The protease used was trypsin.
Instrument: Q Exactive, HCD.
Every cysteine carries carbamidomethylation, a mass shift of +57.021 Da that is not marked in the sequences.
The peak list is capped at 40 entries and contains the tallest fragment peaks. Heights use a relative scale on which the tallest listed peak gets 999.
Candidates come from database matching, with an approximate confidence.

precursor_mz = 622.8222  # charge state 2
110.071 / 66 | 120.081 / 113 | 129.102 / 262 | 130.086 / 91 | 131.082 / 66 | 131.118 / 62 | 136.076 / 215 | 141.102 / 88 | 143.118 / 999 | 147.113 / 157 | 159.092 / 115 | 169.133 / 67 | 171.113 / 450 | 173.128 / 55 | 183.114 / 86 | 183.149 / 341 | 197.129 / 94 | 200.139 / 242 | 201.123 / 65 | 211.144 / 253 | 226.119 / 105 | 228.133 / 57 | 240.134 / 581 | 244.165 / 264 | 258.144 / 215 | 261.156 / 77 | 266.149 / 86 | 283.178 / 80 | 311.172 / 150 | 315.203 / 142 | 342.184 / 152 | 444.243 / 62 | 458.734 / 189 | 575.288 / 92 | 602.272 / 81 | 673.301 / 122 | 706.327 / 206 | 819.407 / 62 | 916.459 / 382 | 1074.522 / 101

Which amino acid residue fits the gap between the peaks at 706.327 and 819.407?
Difference 113.080, in line with leucine or isoleucine (L/I) (residue mass 113.084).

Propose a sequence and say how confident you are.
GISAPIMMEAPK (prob. 99%)

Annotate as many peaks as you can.
y(1)-H2O (129.10); y(1)-NH3 (130.09); a(2) (143.12); y(1) (147.11); b(2) (171.11); internal-IS-CO (173.13); internal-IS-H2O (183.11); internal-PI-CO (183.15); internal-IS (201.12); internal-PI (211.14); b(3)-H2O (240.13); y(2) (244.17); b(3) (258.14); b(4)-H2O (311.17); y(3) (315.20); internal-PIM (342.18); y(4) (444.24); y(8)++ (458.73); y(5) (575.29); internal-PIMMEA (673.30); y(6) (706.33); y(7) (819.41); y(8) (916.46); y(10) (1074.52)

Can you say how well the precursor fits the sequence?
The calculated m/z is 622.8225, so the error is -0.5 ppm.

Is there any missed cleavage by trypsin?
Count: 0.

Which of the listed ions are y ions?
y1, y2, y3, y4, y5, y6, y7, y8 and y10.